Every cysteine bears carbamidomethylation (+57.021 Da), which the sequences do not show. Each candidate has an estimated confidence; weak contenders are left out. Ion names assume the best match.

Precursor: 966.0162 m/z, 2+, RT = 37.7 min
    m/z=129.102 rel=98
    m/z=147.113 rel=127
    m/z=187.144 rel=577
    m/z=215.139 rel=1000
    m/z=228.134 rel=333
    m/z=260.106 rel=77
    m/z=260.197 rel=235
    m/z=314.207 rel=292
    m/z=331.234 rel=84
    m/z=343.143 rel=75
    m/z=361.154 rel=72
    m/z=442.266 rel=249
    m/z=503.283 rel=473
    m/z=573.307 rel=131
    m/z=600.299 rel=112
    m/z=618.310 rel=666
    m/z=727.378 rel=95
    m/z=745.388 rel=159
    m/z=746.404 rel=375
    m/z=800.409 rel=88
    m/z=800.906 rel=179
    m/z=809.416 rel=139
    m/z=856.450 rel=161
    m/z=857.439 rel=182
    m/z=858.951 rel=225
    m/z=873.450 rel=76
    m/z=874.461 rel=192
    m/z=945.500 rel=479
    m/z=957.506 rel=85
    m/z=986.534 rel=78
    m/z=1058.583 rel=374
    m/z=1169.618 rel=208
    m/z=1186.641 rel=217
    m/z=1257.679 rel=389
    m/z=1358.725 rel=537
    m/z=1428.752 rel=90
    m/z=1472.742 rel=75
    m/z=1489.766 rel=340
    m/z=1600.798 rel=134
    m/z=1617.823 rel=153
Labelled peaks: 129.102 (y1-H2O) | 147.113 (y1) | 187.144 (a2) | 215.139 (b2) | 228.134 (int VQ) | 260.106 (int QM) | 260.197 (y2) | 314.207 (b3) | 343.143 (int QMT-H2O) | 361.154 (int QMT) | 442.266 (b4) | 503.283 (y4) | 573.307 (b5) | 600.299 (y5-H2O) | 618.310 (y5) | 727.378 (b7-H2O) | 745.388 (b7) | 746.404 (y6) | 800.409 (y14-H2O++) | 800.906 (y14-NH3++) | 809.416 (y14++) | 856.450 (y7-H2O) | 857.439 (y7-NH3) | 858.951 (y15++) | 873.450 (b8) | 874.461 (y7) | 945.500 (y8) | 957.506 (p-NH3++) | 986.534 (b9) | 1058.583 (y9) | 1169.618 (y10-NH3) | 1186.641 (y10) | 1257.679 (y11) | 1358.725 (y12) | 1428.752 (b13) | 1472.742 (y13-NH3) | 1489.766 (y13) | 1600.798 (y14-NH3) | 1617.823 (y14)
Candidate: TLVQMTAQLAQKDNELK
Certainty: 99%
PTMs: none
Chemical formula: C82H143N23O28S
Calculated mass: 1930.0194 Da
Order not fixed by the main ion series: T1-L2, N14-E15

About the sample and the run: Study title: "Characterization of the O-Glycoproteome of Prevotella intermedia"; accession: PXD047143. This sample is of Prevotella intermedia ATCC 25611 = DSM 20706 origin. Sample details: strain: ATCC 25611. Cleavage enzyme: trypsin. Data acquired on Orbitrap Fusion Lumos.